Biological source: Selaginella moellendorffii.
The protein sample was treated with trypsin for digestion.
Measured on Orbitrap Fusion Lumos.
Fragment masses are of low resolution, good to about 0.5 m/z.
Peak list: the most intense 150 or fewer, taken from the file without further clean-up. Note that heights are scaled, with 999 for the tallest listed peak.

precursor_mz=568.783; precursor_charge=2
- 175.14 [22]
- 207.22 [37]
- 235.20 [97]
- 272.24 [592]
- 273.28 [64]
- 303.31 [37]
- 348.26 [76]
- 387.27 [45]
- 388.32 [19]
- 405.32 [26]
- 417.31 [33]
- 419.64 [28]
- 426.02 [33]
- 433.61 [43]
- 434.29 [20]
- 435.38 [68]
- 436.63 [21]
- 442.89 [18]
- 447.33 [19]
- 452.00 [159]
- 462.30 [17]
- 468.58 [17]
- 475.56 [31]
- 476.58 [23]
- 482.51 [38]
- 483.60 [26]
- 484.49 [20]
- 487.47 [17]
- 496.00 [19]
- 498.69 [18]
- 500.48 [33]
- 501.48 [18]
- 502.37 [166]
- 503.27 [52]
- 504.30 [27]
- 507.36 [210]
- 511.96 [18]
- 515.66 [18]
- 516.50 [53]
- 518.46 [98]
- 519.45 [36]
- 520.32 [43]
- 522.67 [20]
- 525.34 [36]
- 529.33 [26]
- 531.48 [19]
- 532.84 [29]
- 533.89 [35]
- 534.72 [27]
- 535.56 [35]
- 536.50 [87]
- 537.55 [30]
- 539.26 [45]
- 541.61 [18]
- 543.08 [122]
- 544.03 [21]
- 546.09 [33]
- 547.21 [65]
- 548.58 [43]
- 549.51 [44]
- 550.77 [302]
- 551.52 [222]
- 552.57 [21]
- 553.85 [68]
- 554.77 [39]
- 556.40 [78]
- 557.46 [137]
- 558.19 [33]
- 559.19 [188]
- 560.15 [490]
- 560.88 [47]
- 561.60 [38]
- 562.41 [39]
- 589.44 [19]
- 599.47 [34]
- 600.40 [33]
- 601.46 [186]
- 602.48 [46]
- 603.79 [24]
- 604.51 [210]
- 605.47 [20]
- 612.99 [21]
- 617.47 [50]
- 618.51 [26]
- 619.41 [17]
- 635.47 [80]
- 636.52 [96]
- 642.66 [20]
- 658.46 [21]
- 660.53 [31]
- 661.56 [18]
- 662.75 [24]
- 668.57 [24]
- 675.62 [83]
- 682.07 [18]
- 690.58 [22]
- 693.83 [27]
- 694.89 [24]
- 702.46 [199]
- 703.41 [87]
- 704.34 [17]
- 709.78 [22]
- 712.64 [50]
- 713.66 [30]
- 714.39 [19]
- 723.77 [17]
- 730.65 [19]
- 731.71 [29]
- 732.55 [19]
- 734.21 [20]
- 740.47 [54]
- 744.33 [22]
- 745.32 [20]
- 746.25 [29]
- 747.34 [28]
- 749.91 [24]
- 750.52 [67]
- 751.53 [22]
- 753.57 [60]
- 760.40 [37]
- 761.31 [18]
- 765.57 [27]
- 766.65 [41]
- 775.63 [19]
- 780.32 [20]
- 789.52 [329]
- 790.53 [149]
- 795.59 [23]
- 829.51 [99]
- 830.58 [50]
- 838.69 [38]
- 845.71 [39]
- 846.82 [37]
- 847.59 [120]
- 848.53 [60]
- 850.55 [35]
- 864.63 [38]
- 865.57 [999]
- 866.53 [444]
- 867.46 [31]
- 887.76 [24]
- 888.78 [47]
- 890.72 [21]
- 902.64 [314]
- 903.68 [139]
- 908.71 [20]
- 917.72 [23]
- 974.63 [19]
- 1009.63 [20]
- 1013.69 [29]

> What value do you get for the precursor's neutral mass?
The expression (m/z − 1.00728) × 2 evaluates to 1135.551 Da.

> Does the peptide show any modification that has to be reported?
Negative.

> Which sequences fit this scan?
  YALSTVDDPR (0.99)

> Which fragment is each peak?
- 865.57: b8
- 272.24: y2
- 560.15: precursor-H2O++
- 866.53: b8 M+1
- 789.52: y7
- 902.64: y8
- 702.46: y6
- 601.46: y5
- 502.37: y4
- 452.00: y8++
- 790.53: y7 M+1
- 903.68: y8 M+1
- 847.59: b8-H2O
- 518.46: b5-H2O
- 235.20: b2
- 703.41: y6 M+1
- 536.50: b5
- 635.47: b6
- 348.26: b3
- 435.38: b4
- 750.52: b7
- 848.53: b8-H2O M+1
- 503.27: y4 M+1
- 617.47: b6-H2O
- 602.48: y5 M+1
- 387.27: y3
- 207.22: a2
- 519.45: b5-H2O M+1
- 417.31: b4-H2O
- 537.55: b5 M+1
- 618.51: b6-H2O M+1
- 751.53: b7 M+1

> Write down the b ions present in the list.
b2, b3, b4, b5, b6, b7 and b8.

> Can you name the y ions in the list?
y2, y3, y4, y5, y6, y7 and y8.

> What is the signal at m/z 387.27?
mz=387.27; ion=y3; description=the last 3 residues (DPR), charge 1+

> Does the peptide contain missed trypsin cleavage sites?
No.